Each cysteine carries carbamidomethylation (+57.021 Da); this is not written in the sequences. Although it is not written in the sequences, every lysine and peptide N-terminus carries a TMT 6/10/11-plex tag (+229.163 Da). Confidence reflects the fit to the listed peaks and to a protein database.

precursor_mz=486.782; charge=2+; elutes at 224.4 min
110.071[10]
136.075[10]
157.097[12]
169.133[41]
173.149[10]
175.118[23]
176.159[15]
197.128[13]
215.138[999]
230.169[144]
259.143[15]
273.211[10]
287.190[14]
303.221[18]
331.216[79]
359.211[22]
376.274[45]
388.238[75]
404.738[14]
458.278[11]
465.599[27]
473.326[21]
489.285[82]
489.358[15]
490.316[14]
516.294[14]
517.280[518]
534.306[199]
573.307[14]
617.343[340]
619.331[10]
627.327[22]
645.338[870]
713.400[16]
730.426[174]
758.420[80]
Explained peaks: 215.14 [y2 +PV]; 331.22 [b1 +T]; 388.24 [b2 +G]; 517.28 [b3 +E]; 645.34 [b4 +Q]; 758.42 [b5 +I]; 197.13 [y2-H2O]; 627.33 [b4-H2O]; 303.22 [a1]; 489.29 [a3]; 617.34 [a4]; 730.43 [a5]; 230.17 [tag ion]
Rank 1: TGEQIPV
Assignment confidence: fairly confident
Chemical formula: C40[13C]4H74N9[15N]O14 | Explained intensity: 85% | Backbone bonds with an ion: 5 of 6 | From protein: RRM domain-containing protein (CHLRE_17g741850v5, A8JE98) | Residues: 289-295 | Neutral mass: 971.549 Da | Order not fixed by the main ion series: P6-V7

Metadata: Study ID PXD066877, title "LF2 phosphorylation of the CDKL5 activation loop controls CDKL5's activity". The sample material stems from Chlamydomonas reinhardtii. Conditions of this sample: method: TMT 6-plex, Q Exactive Plus. Digest: trypsin. Fragmentation | HCD.